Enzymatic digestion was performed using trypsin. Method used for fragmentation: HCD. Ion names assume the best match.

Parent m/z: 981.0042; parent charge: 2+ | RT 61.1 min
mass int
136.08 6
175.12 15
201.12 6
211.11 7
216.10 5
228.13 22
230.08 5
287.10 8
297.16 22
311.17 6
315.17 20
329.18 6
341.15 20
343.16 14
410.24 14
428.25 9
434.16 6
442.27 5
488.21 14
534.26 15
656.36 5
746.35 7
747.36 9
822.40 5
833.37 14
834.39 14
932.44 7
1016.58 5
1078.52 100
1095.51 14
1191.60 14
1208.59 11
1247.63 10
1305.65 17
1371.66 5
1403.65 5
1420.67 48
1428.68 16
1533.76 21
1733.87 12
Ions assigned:
y9: 1078.52
y12: 1420.67
b3-H2O: 297.16
b2: 228.13
y13: 1533.76
b3: 315.17
y11: 1305.65
y1: 175.12
y7: 834.39
internal LN(+0.98)N: 343.16
b4-H2O: 410.24
y10: 1191.60
y15: 1733.87
y6: 747.36
b4: 428.25
b2-NH3: 211.11
internal SL: 201.12
internal QSL: 329.18
internal QSL-H2O: 311.17
y12-NH3: 1403.65
internal QS: 216.10
b6: 656.36
internal QSLL: 442.27
internal N(+0.98)N: 230.08
Plausible peptides:
- VQSLLN(+0.98)NIPFSSQEIDR	99%
Modifications: deamidation on N6; Chemical formula: C85H137N23O30; Precursor error: +1.9 ppm; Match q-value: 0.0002; Neutral mass: 1959.994 Da